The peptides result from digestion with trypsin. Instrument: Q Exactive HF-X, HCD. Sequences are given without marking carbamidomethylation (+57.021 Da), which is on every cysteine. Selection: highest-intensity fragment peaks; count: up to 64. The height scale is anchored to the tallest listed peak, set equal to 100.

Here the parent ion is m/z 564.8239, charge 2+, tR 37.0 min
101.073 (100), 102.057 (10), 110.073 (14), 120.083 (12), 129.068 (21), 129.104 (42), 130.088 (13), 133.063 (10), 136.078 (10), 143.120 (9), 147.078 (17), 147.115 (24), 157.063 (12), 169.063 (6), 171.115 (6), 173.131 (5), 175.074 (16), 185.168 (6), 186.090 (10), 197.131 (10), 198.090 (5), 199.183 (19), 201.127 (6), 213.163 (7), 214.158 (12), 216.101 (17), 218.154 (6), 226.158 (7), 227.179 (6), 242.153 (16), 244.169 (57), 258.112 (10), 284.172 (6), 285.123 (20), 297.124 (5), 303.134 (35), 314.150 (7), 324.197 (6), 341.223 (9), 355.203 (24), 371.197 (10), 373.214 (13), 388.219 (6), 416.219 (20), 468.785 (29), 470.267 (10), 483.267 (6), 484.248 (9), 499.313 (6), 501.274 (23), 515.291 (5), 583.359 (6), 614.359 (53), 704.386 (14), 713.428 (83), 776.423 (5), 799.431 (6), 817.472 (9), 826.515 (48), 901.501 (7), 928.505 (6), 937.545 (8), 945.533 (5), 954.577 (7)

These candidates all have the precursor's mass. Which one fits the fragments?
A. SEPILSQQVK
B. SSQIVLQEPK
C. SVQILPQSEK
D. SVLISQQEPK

Answer: B
Matched b and y ions: 1 for A, 12 for B, 1 for C and 4 for D.

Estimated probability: 99%
Peaks accounted for: Q immonium at 101.073 | E immonium at 102.057 | y1-H2O at 129.104 | y1-NH3 at 130.088 | a2 at 147.078 | y1 at 147.115 | b2-H2O at 157.063 | b2 at 175.074 | internal IV-CO at 185.168 | internal SQ-H2O at 198.090 | internal IV at 213.163 | internal QI-CO at 214.158 | internal SQ at 216.101 | y2-H2O at 226.158 | internal QI at 242.153 | y2 at 244.169 | internal QE at 258.112 | b3-H2O at 285.123 | b3 at 303.134 | internal QIV at 341.223 | y3-H2O at 355.203 | internal LQE at 371.197 | y3 at 373.214 | b4 at 416.219 | y8-H2O++ at 468.785 | internal VLQE at 470.267 | y4-H2O at 483.267 | y4-NH3 at 484.248 | y4 at 501.274 | b5 at 515.291 | y5 at 614.359 | y6 at 713.428 | y7 at 826.515 | y8-NH3 at 937.545 | y8 at 954.577
Another precursor seems to contribute: GQQLGQQLMK [z=2] - b2 at 186.090 | b3 at 314.150 | y6 at 704.386 | y7 at 817.472 | y8 at 945.533